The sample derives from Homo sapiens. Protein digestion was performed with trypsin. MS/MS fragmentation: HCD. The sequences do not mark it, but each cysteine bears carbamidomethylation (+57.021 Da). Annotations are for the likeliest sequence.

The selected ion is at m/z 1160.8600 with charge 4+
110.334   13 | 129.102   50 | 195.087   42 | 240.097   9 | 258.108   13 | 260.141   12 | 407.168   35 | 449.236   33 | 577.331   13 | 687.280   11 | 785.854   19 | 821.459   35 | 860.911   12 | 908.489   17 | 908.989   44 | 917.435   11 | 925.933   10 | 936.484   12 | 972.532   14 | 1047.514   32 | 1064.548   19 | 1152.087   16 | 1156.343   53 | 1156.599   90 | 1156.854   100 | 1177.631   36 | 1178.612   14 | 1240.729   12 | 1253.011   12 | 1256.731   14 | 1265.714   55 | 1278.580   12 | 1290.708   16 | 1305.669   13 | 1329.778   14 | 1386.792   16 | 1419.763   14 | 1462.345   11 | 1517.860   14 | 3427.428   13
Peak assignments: 129.102: y1-18, 240.097: b2-18, 258.108: b2, 449.236: y4, 577.331: y5, 821.459: y7, 917.435: b16-17^2+, 925.933: b16^2+, 936.484: y8, 1047.514: y9-17, 1064.548: y9, 1156.343: p-17^4+, 1156.599: p-17^4+ M+1, 1156.854: p-17^4+ M+2, 1177.631: y10, 1256.731: y21-18^2+, 1265.714: y21^2+, 1290.708: y11, 1329.778: y22^2+, 1386.792: y12-17
Peptide candidates:
1. QEQEASPDRTTLYSLMMKPIQRFPQFILLLQDMLKNTSK with an M+1 precursor 0.90
Chemical formula: C206H336N54O61S3
Calculated mass: 4638.4012 Da
Cleavages seen: 11 of 38
Organism: Homo sapiens
Precursor neutral mass: 4639.411 Da (M+1 peak)
Stretches of unproven order: Q1-E2, Q3-M16, P19-L28, M33-L34, N36-K39